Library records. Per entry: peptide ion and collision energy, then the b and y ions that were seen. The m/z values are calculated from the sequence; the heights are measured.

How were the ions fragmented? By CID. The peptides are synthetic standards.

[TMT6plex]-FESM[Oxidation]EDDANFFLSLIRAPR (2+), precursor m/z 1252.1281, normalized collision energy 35
1404.811, 100 [y12]
1519.838, 78 [y13]
1099.445, 56 [b7]
984.418, 44 [b6]
1116.546, 22 [b17^2+]
1165.072, 22 [b18^2+]

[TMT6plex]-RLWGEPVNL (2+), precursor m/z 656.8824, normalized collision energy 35
591.335, 100 [b8^2+]
871.499, 26 [b5]
534.314, 24 [b7^2+]
436.253, 21 [b5^2+]
442.266, 12 [y4]
1067.620, 10 [b7]
484.779, 9 [b6^2+]
246.145, 5 [y2]
386.271, 4 [b1]
685.435, 4 [b3]
742.456, 4 [b4]
499.355, 3 [b2]
628.330, 3 [y6]
371.732, 2 [b4^2+]
571.309, 1 [y5]
814.409, 1 [y7]

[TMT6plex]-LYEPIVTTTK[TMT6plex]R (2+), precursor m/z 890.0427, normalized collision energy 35
1144.725, 100 [y8]
635.360, 87 [b3]
835.520, 66 [y5]
1436.831, 39 [y10]
1273.768, 24 [y9]
506.318, 23 [b2]
343.254, 21 [b1]
572.866, 14 [y8^2+]
845.497, 14 [b5]
802.987, 11 [b10^2+]
1604.966, 11 [b10]
718.919, 10 [y10^2+]
934.588, 10 [y6]
944.565, 10 [b6]
734.472, 7 [y4]
732.413, 4 [b4]
1045.613, 4 [b7]
633.424, 3 [y3]
1047.672, 3 [y7]
1146.661, 3 [b8]
532.377, 2 [y2]
637.388, 1 [y9^2+]

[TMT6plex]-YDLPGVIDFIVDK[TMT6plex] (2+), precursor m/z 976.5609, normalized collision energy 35
508.260, 100 [b2]
1331.777, 61 [y10]
850.524, 49 [y5]
621.345, 42 [b3]
1102.598, 38 [b8]
376.276, 31 [y1]
1444.861, 30 [y11]
1576.846, 27 [b12]
874.487, 18 [b6]
1078.635, 14 [y7]
590.371, 12 [y3]
1234.724, 12 [y9]
775.419, 10 [b5]
965.551, 10 [y6]
393.234, 8 [b1]
491.303, 8 [y2]
987.571, 8 [b7]
703.455, 7 [y4]
1249.667, 7 [b9]
1362.751, 7 [b10]
1559.888, 5 [y12]
718.397, 4 [b4]
1177.703, 4 [y8]
1461.819, 4 [b11]

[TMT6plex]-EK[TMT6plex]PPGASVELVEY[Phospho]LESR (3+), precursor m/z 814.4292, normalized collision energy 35
677.393, 100 [b9^2+]
733.935, 73 [b10^2+]
563.337, 46 [b7^2+]
975.418, 41 [y7]
847.990, 40 [b12^2+]
783.469, 36 [b11^2+]
716.471, 34 [b2]
612.871, 32 [b8^2+]
747.307, 30 [y5]
1090.568, 30 [b15^2+]
876.350, 29 [y6]
1088.502, 28 [y8]
519.821, 24 [b6^2+]
969.505, 23 [b13^2+]
863.408, 16 [y15^2+]
359.213, 15 [b1]
1042.037, 15 [y16^2+]
1134.084, 15 [b16^2+]
262.151, 14 [y2]
484.302, 14 [b5^2+]
358.739, 11 [b2^2+]
766.356, 11 [y13^2+]
1217.545, 10 [y9]
1026.047, 9 [b14^2+]
407.265, 8 [b3^2+]
1125.667, 8 [b7]
488.213, 7 [y7^2+]
504.278, 7 [y4]
967.598, 6 [b5]
1038.635, 6 [b6]
455.792, 5 [b4^2+]
658.810, 5 [y10^2+]
1224.735, 5 [b8]
1316.613, 5 [y10]
1403.645, 5 [y11]
1474.682, 5 [y12]
391.194, 4 [y3]
1353.778, 4 [b9]
1466.862, 4 [b10]
1531.704, 4 [y13]
1628.757, 4 [y14]
1725.809, 4 [y15]
702.326, 3 [y11^2+]
374.157, 2 [y5^2+]
544.755, 2 [y8^2+]
910.576, 2 [b4]
1565.930, 2 [b11]
252.642, 1 [y4^2+]

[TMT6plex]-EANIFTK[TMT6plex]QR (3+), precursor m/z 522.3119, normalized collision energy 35
695.908, 100 [b8^2+]
631.879, 54 [b7^2+]
603.861, 44 [y8^2+]
657.377, 41 [b4]
544.293, 37 [b3]
175.119, 22 [y1]
359.213, 15 [b1]
511.321, 12 [y6^2+]
660.435, 10 [y3]
381.245, 7 [y4^2+]
430.250, 7 [b2]
454.779, 7 [y5^2+]
804.445, 7 [b5]
568.343, 5 [y7^2+]
761.483, 5 [y4]
908.552, 5 [y5]
303.178, 2 [y2]
330.721, 2 [y3^2+]
905.493, 2 [b6]

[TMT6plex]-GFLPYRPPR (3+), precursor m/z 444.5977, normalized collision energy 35
547.344, 100 [b3]
434.260, 59 [b2]
369.224, 51 [y3]
482.284, 42 [b6^2+]
393.224, 15 [y6^2+]
175.119, 12 [y1]
579.337, 12 [b8^2+]
807.460, 8 [b5]
523.301, 7 [y8^2+]
785.442, 6 [y6]
272.172, 5 [y2]
287.192, 5 [b1]
185.116, 3 [y3^2+]
530.811, 3 [b7^2+]
263.166, 2 [y4^2+]
344.698, 2 [y5^2+]
449.767, 2 [y7^2+]
525.326, 1 [y4]
688.389, 1 [y5]

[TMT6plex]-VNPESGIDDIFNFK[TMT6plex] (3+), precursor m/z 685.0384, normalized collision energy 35
784.456, 100 [y4]
637.387, 87 [y3]
376.276, 77 [y1]
523.344, 67 [y2]
1156.568, 55 [b9]
669.377, 42 [b4]
443.282, 27 [b2]
813.430, 22 [b6]
620.842, 20 [y8^2+]
926.514, 19 [b7]
1269.652, 19 [b10]
756.409, 17 [b5]
757.390, 11 [y11^2+]
449.273, 9 [y5^2+]
649.353, 9 [y9^2+]
1041.541, 8 [b8]
392.731, 6 [y4^2+]
1127.593, 6 [y7]
329.239, 5 [b1]
262.176, 3 [y2^2+]
506.787, 3 [y6^2+]
564.300, 3 [y7^2+]
897.540, 3 [y5]
1012.567, 3 [y6]
540.334, 2 [b3]
805.917, 2 [y12^2+]
862.938, 2 [y13^2+]

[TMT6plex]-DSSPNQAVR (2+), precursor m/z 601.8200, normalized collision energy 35
858.415, 100 [b6]
345.197, 61 [b1]
519.261, 58 [b3]
1028.521, 42 [b8]
929.453, 41 [b7]
429.725, 38 [y8^2+]
684.379, 33 [y6]
587.326, 28 [y5]
771.411, 20 [y7]
432.229, 15 [b2]
730.357, 15 [b5]
175.119, 14 [y1]
473.283, 11 [y4]
274.187, 5 [y2]
386.209, 2 [y7^2+]
616.314, 2 [b4]
294.167, 1 [y5^2+]

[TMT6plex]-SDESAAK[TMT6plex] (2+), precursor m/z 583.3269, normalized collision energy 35
432.229, 100 [b2]
734.425, 80 [y5]
605.382, 53 [y4]
561.272, 47 [b3]
376.276, 31 [y1]
790.378, 27 [b6]
447.313, 25 [y2]
719.341, 20 [b5]
849.452, 18 [y6]
518.350, 17 [y3]
648.304, 15 [b4]
317.202, 12 [b1]
425.229, 2 [y6^2+]

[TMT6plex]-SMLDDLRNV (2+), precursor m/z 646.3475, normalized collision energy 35
791.381, 100 [b5]
501.314, 97 [y4]
676.354, 21 [b4]
616.341, 20 [y5]
530.787, 13 [b7^2+]
587.808, 11 [b8^2+]
561.327, 3 [b3]
904.465, 3 [b6]
317.202, 2 [b1]
448.243, 2 [b2]
975.493, 2 [y8]
731.368, 1 [y6]
844.452, 1 [y7]

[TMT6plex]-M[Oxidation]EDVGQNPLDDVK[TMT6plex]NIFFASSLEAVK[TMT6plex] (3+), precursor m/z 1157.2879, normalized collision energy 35
1063.617, 100 [y15^2+]
1425.294, 69 [y22^2+]
1006.103, 46 [y14^2+]
1072.059, 38 [b15^2+]
1327.746, 38 [y10]
1226.199, 31 [y18^2+]
1344.630, 31 [b10]
962.572, 23 [y7]
1459.657, 23 [b11]
376.276, 15 [y1]
546.381, 15 [y3]
621.275, 15 [b3]
675.424, 15 [y4]
956.569, 15 [y13^2+]
1015.517, 15 [b14^2+]
1033.609, 15 [y8]
1121.130, 15 [y16^2+]
1180.677, 15 [y9]
1219.127, 15 [b17^2+]
1254.646, 15 [b18^2+]
1375.760, 15 [y21^2+]
1482.808, 15 [y23^2+]
1498.260, 15 [b23^2+]
1547.794, 15 [b24^2+]
788.508, 8 [y5]
875.540, 8 [y6]
958.495, 8 [b13^2+]
1019.467, 8 [b7]
1283.220, 8 [y19^2+]
1298.162, 8 [b19^2+]
1462.741, 8 [b22^2+]
1554.873, 8 [y12]